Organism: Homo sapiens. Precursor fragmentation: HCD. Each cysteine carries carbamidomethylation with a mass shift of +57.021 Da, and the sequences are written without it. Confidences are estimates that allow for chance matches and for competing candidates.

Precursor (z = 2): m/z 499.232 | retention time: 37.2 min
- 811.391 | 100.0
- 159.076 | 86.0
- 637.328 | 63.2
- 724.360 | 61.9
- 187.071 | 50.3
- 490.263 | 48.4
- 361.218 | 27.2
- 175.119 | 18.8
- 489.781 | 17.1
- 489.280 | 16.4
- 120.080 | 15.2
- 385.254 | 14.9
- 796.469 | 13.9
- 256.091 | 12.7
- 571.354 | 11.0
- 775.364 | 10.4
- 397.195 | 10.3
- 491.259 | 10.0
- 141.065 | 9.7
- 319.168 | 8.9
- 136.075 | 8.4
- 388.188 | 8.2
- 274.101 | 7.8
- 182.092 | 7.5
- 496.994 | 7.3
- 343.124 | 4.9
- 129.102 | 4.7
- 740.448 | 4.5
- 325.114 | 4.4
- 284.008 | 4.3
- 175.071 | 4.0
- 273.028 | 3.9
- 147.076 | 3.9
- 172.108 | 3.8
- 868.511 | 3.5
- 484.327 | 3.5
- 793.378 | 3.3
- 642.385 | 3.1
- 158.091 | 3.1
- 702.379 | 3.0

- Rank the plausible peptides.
  DASSFESVR (confident)

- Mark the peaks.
  y1 (175.119), y3 (361.218), y4 (490.263), y5 (637.328), y5²⁺ (319.168), y6 (724.360), y7 (811.391), b2 (187.071), b3 (274.101), y1-NH3 (158.091), y7-H2O (793.378), y7-H2O²⁺ (397.195), b3-H2O (256.091), b4-H2O (343.124), a2 (159.076), internal SS-CO (147.076), internal SS (175.071), immonium F (120.080)

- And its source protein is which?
  RING finger and SPRY domain-containing protein 1 (RSPRY1, Q96DX4), residues 343 to 351.